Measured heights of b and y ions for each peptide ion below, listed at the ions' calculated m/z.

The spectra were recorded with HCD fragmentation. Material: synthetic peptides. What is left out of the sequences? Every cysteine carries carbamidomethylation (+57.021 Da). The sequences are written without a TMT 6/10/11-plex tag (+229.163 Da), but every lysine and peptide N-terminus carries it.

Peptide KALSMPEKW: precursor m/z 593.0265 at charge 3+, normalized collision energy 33
205.097 / 80 [y1], 294.218 / 170 [b1++], 329.736 / 320 [b2++], 386.278 / 629 [b3++], 394.729 / 360 [y4++], 429.794 / 999 [b4++], 460.249 / 40 [y5++], 495.315 / 889 [b5++], 543.841 / 50 [b6++], 562.355 / 250 [y2],
608.362 / 200 [b7++], 658.465 / 30 [b2], 691.398 / 110 [y3], 771.549 / 50 [b3], 788.450 / 719 [y4], 858.581 / 90 [b4], 919.491 / 90 [y5], 989.622 / 120 [b5], 1006.523 / 150 [y6], 1119.607 / 30 [y7],
1190.644 / 40 [y8], 1215.717 / 20 [b7]

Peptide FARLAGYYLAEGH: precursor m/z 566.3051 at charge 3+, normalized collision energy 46
156.077 / 999 [y1], 213.098 / 320 [y2], 302.692 / 70 [b3++], 342.141 / 40 [y3], 377.239 / 60 [b1], 394.753 / 20 [b5++], 413.178 / 40 [y4], 423.263 / 120 [b6++], 448.276 / 60 [b2], 504.795 / 240 [b7++],
526.262 / 10 [y5], 586.327 / 340 [b8++], 604.377 / 20 [b3], 642.869 / 160 [b9++], 678.387 / 60 [b10++], 845.519 / 40 [b6], 1008.583 / 100 [b7], 1171.646 / 70 [b8]

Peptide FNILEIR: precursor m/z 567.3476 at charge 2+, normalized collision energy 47
175.119 / 919 [y1], 288.203 / 669 [y2], 377.239 / 280 [b1], 417.246 / 50 [y3], 491.282 / 999 [b2], 530.330 / 50 [y4], 604.366 / 440 [b3], 643.414 / 50 [y5], 717.450 / 150 [b4], 757.457 / 40 [y6],
846.492 / 50 [b5]

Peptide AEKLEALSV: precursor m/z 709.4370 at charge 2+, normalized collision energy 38
118.086 / 10 [y1], 205.118 / 90 [y2], 301.207 / 90 [b1], 430.250 / 90 [b2], 450.800 / 120 [b4++], 515.321 / 999 [b5++], 550.839 / 989 [b6++], 607.381 / 599 [b7++], 650.897 / 290 [b8++], 787.508 / 20 [b3],
900.592 / 20 [b4], 988.624 / 20 [y7], 1029.635 / 50 [b5], 1100.672 / 30 [b6], 1117.667 / 20 [y8]

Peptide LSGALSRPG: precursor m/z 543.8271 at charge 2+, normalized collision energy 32
329.193 / 220 [y3], 343.254 / 430 [b1], 416.225 / 130 [y4], 430.286 / 150 [b2], 487.308 / 110 [b3], 558.345 / 569 [b4], 600.346 / 70 [y6], 657.368 / 180 [y7], 671.429 / 599 [b5], 744.400 / 919 [y8],
758.461 / 999 [b6]

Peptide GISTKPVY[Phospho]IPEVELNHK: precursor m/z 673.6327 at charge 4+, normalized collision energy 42
257.171 / 300 [y2++], 287.192 / 60 [b1], 314.192 / 120 [y3++], 370.734 / 60 [y4++], 376.276 / 709 [y1], 400.276 / 90 [b2], 435.256 / 40 [y5++], 473.310 / 999 [b5++], 484.790 / 60 [y6++], 487.308 / 60 [b3],
513.335 / 420 [y2], 521.837 / 20 [b6++], 571.371 / 519 [b7++], 588.355 / 50 [b4], 597.838 / 50 [y8++], 627.378 / 310 [y3], 692.886 / 829 [b8++], 740.462 / 130 [y4], 749.428 / 539 [b9++], 797.954 / 10 [b10++],
862.475 / 190 [b11++], 869.504 / 70 [y5], 912.010 / 10 [b12++], 945.613 / 70 [b5], 968.573 / 40 [y6], 976.531 / 40 [b13++], 1097.615 / 20 [y7], 1194.668 / 50 [y8], 1384.764 / 10 [b8]

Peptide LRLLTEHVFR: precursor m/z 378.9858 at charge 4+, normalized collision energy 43
175.119 / 979 [y1], 250.181 / 689 [b2++], 279.661 / 150 [y4++], 306.723 / 170 [b3++], 322.187 / 999 [y2], 343.254 / 210 [b1], 363.265 / 140 [b4++], 413.789 / 150 [b5++], 421.256 / 809 [y3], 478.311 / 210 [b6++],
499.355 / 50 [b2], 558.315 / 120 [y4], 612.439 / 40 [b3], 687.357 / 30 [y5], 725.523 / 30 [b4], 788.405 / 30 [y6], 826.571 / 30 [b5], 955.614 / 30 [b6]

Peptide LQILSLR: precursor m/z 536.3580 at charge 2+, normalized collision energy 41
175.119 / 999 [y1], 288.203 / 90 [y2], 343.254 / 360 [b1], 375.235 / 100 [y3], 471.313 / 989 [b2], 488.319 / 130 [y4], 584.397 / 789 [b3], 601.403 / 140 [y5], 697.481 / 410 [b4], 729.462 / 290 [y6],
784.513 / 340 [b5]

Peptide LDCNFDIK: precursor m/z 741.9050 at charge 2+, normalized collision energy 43
343.254 / 430 [b1], 376.276 / 779 [y1], 458.281 / 999 [b2], 489.360 / 939 [y2], 604.387 / 170 [y3], 618.312 / 180 [b3], 732.355 / 280 [b4], 751.455 / 90 [y4], 865.498 / 40 [y5], 879.423 / 80 [b5],
994.450 / 450 [b6], 1025.529 / 30 [y6], 1107.534 / 30 [b7], 1140.556 / 20 [y7]

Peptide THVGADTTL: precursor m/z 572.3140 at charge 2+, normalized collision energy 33
132.102 / 30 [y1], 233.150 / 220 [y2], 312.687 / 210 [b4++], 331.218 / 40 [b1], 348.206 / 190 [b5++], 405.719 / 999 [b6++], 456.243 / 410 [b7++], 468.277 / 330 [b2], 506.767 / 140 [b8++], 567.345 / 180 [b3],
624.367 / 80 [b4], 695.404 / 80 [b5], 810.431 / 150 [b6], 911.478 / 40 [b7]

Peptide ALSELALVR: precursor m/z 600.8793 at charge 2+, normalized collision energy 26
175.119 / 999 [y1], 274.187 / 70 [y2], 301.207 / 420 [b1], 387.271 / 50 [y3], 414.291 / 260 [b2], 458.309 / 60 [y4], 501.323 / 80 [b3], 571.393 / 500 [y5], 630.366 / 529 [b4], 700.435 / 60 [y6],
743.450 / 220 [b5], 787.467 / 310 [y7], 814.487 / 719 [b6], 900.551 / 410 [y8], 927.571 / 649 [b7], 1026.640 / 480 [b8]